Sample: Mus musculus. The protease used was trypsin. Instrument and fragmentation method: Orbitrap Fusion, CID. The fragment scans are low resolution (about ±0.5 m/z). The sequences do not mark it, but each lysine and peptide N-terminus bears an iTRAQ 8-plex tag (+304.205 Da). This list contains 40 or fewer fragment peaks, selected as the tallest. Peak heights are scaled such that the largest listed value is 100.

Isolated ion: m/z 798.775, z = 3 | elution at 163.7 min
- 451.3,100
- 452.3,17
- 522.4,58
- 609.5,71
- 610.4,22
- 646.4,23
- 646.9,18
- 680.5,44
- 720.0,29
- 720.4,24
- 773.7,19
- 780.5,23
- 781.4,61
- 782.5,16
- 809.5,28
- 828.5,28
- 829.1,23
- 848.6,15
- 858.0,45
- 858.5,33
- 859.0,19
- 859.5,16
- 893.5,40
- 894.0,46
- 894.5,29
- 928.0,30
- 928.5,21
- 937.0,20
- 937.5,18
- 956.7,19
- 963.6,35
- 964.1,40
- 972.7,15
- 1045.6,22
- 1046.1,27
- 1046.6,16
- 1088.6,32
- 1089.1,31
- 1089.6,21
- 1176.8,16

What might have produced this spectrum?
LLAEQLGFDFFEASAK
Confidence in the match: 99%
Close rivals: none

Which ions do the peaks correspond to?
451.3 [y1], 609.5 [y3], 522.4 [y2], 858.0 [b12^2], 680.5 [y4], 893.5 [b13^2], 963.6 [b15-18^2], 928.0 [b14-18^2], 720.0 [b10^2], 809.5 [y5], 646.4 [b9^2], 610.4 [y3+i], 937.0 [b14^2], 956.7 [y6], 452.3 [y1+i], 1176.8 [b8], 972.7 [b6 or b15^2]

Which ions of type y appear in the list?
y1, y2, y3, y4, y5 and y6.

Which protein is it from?
Ras-related protein Rab-3B (Rab3b, Q9CZT8), residues 152 to 167.

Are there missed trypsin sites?
No site was missed.